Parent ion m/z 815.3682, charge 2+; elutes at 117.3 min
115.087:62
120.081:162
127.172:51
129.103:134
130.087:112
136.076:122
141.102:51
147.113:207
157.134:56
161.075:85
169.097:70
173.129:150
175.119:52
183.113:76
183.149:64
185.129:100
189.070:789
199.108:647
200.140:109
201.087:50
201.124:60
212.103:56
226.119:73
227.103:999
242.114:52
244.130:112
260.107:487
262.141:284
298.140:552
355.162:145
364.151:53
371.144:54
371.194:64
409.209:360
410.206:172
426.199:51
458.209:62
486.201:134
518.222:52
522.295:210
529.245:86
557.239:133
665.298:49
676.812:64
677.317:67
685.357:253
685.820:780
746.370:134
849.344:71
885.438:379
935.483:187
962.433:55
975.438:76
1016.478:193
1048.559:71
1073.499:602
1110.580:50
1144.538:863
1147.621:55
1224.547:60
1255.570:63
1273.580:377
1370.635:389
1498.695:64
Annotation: [(147.113, "y1 +K"), (262.141, "y2 +D"), (409.209, "y3 +F"), (522.295, "y4 +L"), (685.357, "y5 +Y"), (885.438, "y7 +AE"), (1016.478, "y8 +M"), (1073.499, "y9 +G"), (1144.538, "y10 +A"), (1273.580, "y11 +E"), (1370.635, "y12 +P"), (685.820, "y12 2+"), (1498.695, "y14 +GA"), (189.070, "b2 +MG"), (260.107, "b3 +A"), (486.201, "b5 +PE"), (557.239, "b6 +A"), (129.103, "y1-H2O"), (130.087, "y1-NH3"), (244.130, "y2-H2O"), (1255.570, "y11-H2O"), (676.812, "y12-H2O 2+"), (161.075, "a2"), (458.209, "a5"), (529.245, "a6"), (141.102, "int(AP-CO)"), (169.097, "int(AP)"), (199.108, "int(PE-CO)"), (201.087, "int(EA)"), (226.119, "int(GAP)"), (227.103, "int(PE)"), (298.140, "int(APE)"), (355.162, "int(GAPE)"), (364.151, "int(AEY)"), (120.081, "F immonium"), (136.076, "Y immonium"), (677.317, "y12-H2O 2+ 13C")]
Putative IDs:
#1 MGAPEAGMAEYLFDK	0.99
Mods: none
Molecular formula: C72H108N16O23S2
Error: +0.2 ppm
Cleavages seen: 13 of 14
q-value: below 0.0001
Organism: Mus musculus
Order taken from the database: A9-E10

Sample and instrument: The sample was prepared from Mus musculus. Peptides were produced with trypsin as the protease. Spectra were acquired by HCD fragmentation; the instrument was Q Exactive Plus.